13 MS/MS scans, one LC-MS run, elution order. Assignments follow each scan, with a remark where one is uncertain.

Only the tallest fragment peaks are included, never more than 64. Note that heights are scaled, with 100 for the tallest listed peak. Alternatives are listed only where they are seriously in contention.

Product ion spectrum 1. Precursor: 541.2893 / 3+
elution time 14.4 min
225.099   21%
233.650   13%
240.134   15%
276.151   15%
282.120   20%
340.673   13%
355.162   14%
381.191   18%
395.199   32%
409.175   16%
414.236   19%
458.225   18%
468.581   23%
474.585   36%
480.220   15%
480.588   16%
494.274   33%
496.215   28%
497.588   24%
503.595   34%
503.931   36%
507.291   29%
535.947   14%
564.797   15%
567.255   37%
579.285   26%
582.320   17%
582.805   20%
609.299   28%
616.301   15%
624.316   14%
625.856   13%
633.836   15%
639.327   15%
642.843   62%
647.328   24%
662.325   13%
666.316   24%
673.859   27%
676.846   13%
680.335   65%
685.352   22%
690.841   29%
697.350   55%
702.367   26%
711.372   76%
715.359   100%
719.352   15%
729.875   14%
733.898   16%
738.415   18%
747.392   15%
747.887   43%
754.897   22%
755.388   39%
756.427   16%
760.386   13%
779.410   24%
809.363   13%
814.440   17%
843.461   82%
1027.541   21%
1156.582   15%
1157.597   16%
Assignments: 276.15 = y2, 715.36 = y6, 843.46 = y7, 507.29 = y9 2+, 564.80 = y10 2+, 381.19 = b4, 494.27 = b5, 609.30 = b6, 680.34 = b7, 340.67 = b7 2+, 779.41 = b8, 673.86 = b13 2+, 355.16 = y3-H2O, 582.32 = y5-H2O, 697.35 = y6-H2O, 662.33 = b7-H2O, 729.88 = b14-NH3 2+, 282.12 = internal-SHG, 414.24 = internal-DAVK
First choice: VSHGIDAVKDKVD[-18.0106]EK [low] or VSHGIDAVKD[-18.0106]KVDEK [very low] or VSHGIDAVKDKVDE[-18.0106]K [very low]
Positional isomers that this scan does not fully resolve.

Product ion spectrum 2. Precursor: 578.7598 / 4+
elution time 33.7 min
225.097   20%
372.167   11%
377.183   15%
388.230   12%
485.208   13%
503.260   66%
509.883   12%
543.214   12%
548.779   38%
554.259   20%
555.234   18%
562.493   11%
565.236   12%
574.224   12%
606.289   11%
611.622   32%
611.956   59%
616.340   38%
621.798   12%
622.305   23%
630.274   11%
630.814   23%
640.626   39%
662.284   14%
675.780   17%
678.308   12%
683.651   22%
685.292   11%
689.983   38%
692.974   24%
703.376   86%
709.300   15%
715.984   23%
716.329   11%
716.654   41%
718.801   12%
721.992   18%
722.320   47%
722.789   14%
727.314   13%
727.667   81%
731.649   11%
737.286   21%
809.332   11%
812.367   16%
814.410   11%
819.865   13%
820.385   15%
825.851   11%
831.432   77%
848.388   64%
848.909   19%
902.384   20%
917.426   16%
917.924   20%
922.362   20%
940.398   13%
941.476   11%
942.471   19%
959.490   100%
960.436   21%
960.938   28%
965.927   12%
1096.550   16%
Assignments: 388.23 = y3, 831.43 = y7, 959.49 = y8, 1096.55 = y9, 548.78 = y9 2+, 848.39 = y14 2+, 960.44 = y16 2+, 640.63 = y16 3+, 727.67 = y18 3+, 814.41 = y7-NH3, 941.48 = y8-H2O, 942.47 = y8-NH3, 621.80 = y10-NH3 2+, 372.17 = internal-FSH, 960.94 = y16 2+ 13C
First choice: MNFSHGSYEYHQTS[+27.9949]INNVR [low] or MNFSHGSYEYHQT[+27.9949]SINNVR [low]
Positional isomers that this scan does not fully resolve.

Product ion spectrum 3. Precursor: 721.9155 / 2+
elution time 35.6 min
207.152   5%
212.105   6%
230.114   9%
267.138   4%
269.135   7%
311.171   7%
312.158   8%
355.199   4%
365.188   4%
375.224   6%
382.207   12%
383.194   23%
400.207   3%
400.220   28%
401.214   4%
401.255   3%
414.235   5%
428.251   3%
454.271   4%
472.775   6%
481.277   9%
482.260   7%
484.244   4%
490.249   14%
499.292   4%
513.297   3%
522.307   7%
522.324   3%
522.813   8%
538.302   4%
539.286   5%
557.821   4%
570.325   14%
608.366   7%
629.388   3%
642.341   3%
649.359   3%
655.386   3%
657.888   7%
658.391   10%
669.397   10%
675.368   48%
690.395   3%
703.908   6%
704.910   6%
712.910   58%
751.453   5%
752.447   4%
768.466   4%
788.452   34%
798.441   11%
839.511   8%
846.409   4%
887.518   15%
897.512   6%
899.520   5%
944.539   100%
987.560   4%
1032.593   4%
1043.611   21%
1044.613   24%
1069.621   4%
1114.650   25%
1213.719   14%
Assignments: 375.22 = y3, 490.25 = y4, 675.37 = y5, 788.45 = y6, 887.52 = y7, 944.54 = y8, 472.78 = y8 2+, 1043.61 = y9, 522.31 = y9 2+, 1114.65 = y10, 557.82 = y10 2+, 1213.72 = y11, 657.89 = y12 2+, 230.11 = b2, 400.22 = b4, 499.29 = b5, 655.39 = b7, 768.47 = b8, 513.30 = y9-H2O 2+, 212.11 = b2-H2O, 311.17 = b3-H2O, 312.16 = b3-NH3, 382.21 = b4-H2O, 383.19 = b4-NH3, 481.28 = b5-H2O, 482.26 = b5-NH3, 538.30 = b6-H2O, 539.29 = b6-NH3, 712.91 = precursor-H2O 2+, 414.24 = internal-IK[+57.0215]D, 522.81 = y9 2+ 13C, 658.39 = y12 2+ 13C, 1044.61 = y9 13C
First choice: QTVAVGVIK[+57.0215]DVEK [moderate]

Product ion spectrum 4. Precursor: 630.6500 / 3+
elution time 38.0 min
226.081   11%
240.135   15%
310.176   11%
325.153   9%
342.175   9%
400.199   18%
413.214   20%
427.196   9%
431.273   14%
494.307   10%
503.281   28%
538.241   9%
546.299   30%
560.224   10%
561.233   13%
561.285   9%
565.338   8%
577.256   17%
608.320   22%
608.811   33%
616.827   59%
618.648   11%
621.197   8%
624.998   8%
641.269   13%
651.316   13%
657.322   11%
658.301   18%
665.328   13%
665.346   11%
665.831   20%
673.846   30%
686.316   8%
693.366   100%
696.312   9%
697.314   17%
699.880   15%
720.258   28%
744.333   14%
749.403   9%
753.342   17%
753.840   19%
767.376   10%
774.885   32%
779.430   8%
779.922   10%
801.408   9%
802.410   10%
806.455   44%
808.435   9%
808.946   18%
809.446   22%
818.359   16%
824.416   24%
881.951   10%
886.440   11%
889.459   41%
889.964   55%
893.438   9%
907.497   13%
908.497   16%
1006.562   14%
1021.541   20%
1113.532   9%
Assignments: 431.27 = y3, 546.30 = y4, 693.37 = y5, 806.46 = y6, 907.50 = y7, 1021.54 = y8, 616.83 = y10 2+, 673.85 = y11 2+, 774.89 = y13 2+, 824.42 = y14 2+, 342.18 = b3, 413.21 = b4, 658.30 = b6, 665.33 = y11-NH3 2+, 226.08 = b2-NH3, 325.15 = b3-NH3, 641.27 = b6-NH3, 427.20 = internal-PNNT, 665.83 = y11-NH3 2+ 13C
First choice: NQVAMNPNNTIFDAK[+57.0215]R [moderate]

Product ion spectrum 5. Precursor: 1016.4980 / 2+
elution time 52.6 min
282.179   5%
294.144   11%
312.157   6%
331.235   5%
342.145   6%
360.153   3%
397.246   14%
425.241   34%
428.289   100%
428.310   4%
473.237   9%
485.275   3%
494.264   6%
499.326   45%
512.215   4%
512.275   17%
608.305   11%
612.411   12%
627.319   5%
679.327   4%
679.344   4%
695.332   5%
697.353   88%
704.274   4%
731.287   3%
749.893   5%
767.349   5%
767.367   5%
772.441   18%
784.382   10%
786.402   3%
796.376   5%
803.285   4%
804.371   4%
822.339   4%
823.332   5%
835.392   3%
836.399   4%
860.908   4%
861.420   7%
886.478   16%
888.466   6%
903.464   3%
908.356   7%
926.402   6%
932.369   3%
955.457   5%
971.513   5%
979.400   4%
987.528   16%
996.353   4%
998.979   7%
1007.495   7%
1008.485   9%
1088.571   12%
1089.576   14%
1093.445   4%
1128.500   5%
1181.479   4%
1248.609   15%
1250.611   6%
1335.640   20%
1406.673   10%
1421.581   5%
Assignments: 331.24 = y3, 428.29 = y4, 499.33 = y5, 612.41 = y6, 772.44 = y7, 886.48 = y8, 987.53 = y9, 494.26 = y9 2+, 1088.57 = y10, 1248.61 = y11, 1335.64 = y12, 1406.67 = y13, 804.37 = y15 2+, 860.91 = y16 2+, 312.16 = b3, 425.24 = b4, 512.28 = b5, 697.35 = b7, 784.38 = b8, 695.33 = y13-NH3 2+, 294.14 = b3-H2O, 608.31 = b6-H2O, 679.34 = b7-H2O, 767.35 = b8-NH3, 926.40 = b9-H2O, 1128.50 = b11-H2O, 397.25 = a4, 1007.50 = precursor-H2O 2+, 282.18 = internal-LAP, 360.15 = internal-SNAS, 1089.58 = y10 13C
First choice: [-18.0106]-ETVLSNASC[+57.0215]TTNC[+57.0215]LAPLAK [moderate]

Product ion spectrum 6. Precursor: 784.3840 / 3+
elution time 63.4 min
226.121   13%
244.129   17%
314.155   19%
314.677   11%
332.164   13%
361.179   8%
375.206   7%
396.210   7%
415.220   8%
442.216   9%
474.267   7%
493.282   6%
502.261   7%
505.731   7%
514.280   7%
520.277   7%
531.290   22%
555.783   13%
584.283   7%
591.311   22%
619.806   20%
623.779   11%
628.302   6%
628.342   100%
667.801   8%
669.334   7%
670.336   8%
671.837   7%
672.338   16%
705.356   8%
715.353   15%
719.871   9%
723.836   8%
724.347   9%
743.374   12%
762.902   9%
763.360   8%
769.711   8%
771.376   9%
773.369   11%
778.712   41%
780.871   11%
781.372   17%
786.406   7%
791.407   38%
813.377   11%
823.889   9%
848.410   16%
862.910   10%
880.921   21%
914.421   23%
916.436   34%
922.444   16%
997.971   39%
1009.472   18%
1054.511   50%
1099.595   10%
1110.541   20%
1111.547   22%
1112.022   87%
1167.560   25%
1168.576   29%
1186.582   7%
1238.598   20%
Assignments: none made
First choice: unidentified

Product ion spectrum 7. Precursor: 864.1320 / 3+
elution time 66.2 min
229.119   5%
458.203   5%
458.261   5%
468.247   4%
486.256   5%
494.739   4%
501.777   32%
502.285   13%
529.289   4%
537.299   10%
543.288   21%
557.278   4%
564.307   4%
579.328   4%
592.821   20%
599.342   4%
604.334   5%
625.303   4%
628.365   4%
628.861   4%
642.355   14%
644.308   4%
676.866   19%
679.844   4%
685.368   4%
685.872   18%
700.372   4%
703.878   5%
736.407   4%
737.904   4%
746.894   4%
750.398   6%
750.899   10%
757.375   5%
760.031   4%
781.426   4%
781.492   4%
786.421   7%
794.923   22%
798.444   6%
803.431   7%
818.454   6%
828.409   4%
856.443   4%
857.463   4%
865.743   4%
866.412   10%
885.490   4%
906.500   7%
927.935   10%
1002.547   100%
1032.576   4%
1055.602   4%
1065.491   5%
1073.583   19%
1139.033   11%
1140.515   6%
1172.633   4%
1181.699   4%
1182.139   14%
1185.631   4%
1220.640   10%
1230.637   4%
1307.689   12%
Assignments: none made
First choice: unidentified

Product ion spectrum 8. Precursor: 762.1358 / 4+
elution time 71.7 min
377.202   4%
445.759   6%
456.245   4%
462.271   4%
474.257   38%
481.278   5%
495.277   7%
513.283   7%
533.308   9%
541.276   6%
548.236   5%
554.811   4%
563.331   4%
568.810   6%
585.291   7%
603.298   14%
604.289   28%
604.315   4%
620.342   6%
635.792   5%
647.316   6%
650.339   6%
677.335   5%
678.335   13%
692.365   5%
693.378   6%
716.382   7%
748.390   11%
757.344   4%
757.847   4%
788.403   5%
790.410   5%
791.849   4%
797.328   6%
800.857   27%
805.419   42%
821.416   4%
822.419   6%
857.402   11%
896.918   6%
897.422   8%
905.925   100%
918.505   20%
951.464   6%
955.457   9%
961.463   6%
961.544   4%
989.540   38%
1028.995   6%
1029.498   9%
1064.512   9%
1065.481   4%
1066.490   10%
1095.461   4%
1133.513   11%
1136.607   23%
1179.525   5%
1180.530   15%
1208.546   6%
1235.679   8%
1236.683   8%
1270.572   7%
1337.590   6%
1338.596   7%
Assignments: none made
First choice: none found

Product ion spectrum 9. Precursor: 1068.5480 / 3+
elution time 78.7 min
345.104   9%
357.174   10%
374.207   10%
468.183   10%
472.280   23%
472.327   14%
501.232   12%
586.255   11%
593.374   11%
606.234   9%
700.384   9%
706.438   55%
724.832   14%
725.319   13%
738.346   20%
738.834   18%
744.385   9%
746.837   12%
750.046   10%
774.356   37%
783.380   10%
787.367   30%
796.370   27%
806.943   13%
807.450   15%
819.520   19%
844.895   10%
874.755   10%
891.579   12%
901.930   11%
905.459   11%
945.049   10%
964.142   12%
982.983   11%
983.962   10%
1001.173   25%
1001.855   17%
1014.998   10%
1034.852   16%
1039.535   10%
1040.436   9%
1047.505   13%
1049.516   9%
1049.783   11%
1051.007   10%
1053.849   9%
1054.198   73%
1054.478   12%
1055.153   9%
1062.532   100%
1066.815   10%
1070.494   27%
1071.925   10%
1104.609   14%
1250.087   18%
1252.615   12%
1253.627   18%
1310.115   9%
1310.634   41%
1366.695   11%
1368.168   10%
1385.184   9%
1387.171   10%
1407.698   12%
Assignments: 472.33 = y4, 706.44 = y6, 819.52 = y7, 806.94 = y14 2+, 1252.62 = y23 2+, 1310.12 = y24 2+, 1366.70 = y25 2+, 1001.17 = y28 3+, 472.28 = b5, 700.38 = b7, 746.84 = b15 2+, 796.37 = b16 2+, 844.90 = b17 2+, 982.98 = b19 2+, 1047.51 = b20 2+, 1407.70 = y26-NH3 2+, 787.37 = b16-H2O 2+, 1062.53 = precursor-H2O 3+, 374.21 = internal-PIY, 807.45 = y14 2+ 13C
First choice: TTGIVLDSGDGVTHTVPIYEGYALPHAILR + a potassium ion in place of a proton (+37.956 Da) (site open) [low]

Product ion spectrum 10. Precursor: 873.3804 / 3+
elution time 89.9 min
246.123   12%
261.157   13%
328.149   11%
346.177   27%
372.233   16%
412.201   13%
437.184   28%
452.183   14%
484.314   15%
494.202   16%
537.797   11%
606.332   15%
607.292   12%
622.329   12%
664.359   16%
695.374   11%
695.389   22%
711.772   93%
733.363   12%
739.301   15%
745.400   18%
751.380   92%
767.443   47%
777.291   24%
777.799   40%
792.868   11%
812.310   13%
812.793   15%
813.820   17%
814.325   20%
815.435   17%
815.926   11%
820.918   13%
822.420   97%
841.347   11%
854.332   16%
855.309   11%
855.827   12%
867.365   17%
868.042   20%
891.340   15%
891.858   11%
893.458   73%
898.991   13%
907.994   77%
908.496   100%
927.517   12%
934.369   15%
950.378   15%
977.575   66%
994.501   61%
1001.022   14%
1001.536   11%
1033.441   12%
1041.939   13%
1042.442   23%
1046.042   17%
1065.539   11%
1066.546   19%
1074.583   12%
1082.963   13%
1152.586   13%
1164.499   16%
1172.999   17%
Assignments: 664.36 = y6, 751.38 = y7, 822.42 = y8, 893.46 = y9, 994.50 = y10, 1065.54 = y11, 1041.94 = y19 2+, 1173.00 = y21 2+, 437.18 = b3, 607.29 = b5, 733.36 = y7-H2O, 1033.44 = y19-NH3 2+, 1082.96 = y20-NH3 2+, 1164.50 = y21-NH3 2+, 246.12 = a2, 867.37 = precursor-H2O 3+, 494.20 = internal-C[+57.0215]YVA, 1042.44 = y19 2+ 13C
First choice: LC[+57.0215]YVALDFEQEM[+15.9949]ATAASTSSLEK, carrying a calcium ion in place of two protons (+37.947 Da) at an undetermined site [low]

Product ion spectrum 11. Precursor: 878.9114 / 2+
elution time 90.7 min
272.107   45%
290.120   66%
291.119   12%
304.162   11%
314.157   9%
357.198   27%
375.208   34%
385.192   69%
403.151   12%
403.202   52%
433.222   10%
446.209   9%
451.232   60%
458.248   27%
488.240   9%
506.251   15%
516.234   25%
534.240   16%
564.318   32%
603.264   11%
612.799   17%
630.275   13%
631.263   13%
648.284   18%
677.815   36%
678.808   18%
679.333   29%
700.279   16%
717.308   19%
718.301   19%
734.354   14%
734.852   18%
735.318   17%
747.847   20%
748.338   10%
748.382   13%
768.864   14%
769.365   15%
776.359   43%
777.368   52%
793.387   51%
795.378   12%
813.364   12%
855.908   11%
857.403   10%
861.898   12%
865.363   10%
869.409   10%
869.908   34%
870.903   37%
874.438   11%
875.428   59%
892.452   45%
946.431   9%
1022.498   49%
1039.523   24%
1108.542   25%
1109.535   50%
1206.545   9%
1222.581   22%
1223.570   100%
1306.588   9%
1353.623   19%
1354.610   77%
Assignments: none made
First choice: not identified

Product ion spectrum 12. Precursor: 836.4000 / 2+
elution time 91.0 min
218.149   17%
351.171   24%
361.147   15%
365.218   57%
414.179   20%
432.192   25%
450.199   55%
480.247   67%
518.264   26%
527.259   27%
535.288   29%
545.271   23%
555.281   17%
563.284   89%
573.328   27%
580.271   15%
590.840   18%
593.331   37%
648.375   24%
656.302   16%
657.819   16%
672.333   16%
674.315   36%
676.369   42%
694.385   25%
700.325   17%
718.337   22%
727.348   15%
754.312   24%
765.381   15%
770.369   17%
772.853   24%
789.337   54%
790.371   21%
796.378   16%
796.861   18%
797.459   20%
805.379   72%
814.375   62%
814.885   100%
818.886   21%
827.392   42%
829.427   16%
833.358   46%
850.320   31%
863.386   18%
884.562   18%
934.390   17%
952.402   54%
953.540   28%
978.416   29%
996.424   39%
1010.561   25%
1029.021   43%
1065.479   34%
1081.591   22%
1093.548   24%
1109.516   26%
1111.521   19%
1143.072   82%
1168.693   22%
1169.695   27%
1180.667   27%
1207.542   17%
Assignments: 218.15 = y2, 365.22 = y3, 480.25 = y4, 593.33 = y5, 694.39 = y6, 833.36 = y7, 996.42 = y8, 1109.52 = y9, 450.20 = b5, 563.28 = b6, 676.37 = b7, 978.42 = b9, 361.15 = b4-H2O, 432.19 = b5-H2O, 545.27 = b6-H2O, 535.29 = a6, 648.38 = a7, 827.39 = precursor-H2O 2+
First choice: SSGFALIYDTLDFAK plus an aluminium ion in place of three protons (+23.958 Da), site not determined [high]

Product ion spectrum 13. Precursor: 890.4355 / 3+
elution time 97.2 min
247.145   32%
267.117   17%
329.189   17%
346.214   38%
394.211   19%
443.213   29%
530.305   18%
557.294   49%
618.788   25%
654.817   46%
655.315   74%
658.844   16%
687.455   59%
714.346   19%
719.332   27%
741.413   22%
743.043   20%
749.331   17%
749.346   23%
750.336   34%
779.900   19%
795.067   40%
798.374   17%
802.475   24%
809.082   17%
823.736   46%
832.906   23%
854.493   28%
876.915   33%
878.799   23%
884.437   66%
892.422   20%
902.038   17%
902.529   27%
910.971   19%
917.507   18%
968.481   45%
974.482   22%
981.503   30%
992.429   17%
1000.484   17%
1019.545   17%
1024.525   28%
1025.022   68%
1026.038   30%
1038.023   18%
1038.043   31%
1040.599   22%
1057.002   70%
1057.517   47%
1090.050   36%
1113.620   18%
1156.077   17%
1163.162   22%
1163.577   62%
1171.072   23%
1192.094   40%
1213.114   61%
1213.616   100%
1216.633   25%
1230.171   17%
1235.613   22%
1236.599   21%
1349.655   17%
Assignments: 687.46 = y6, 802.48 = y7, 917.51 = y8, 1000.48 = y18 2+, 1057.00 = y19 2+, 1171.07 = y21 2+, 823.74 = y22 3+, 557.29 = b5, 741.41 = b7, 854.49 = b8, 749.33 = y13-NH3 2+, 884.44 = precursor-H2O 3+
First choice: SLQDIIAILGMDELSDDDKLTVAR with a calcium ion in place of two protons (+37.947 Da); the site is not settled [low]

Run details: This one is from Adineta vaga. Sample details: material: whole animal soluble protein extract. Digestion enzyme: trypsin. Data were collected on timsTOF Pro.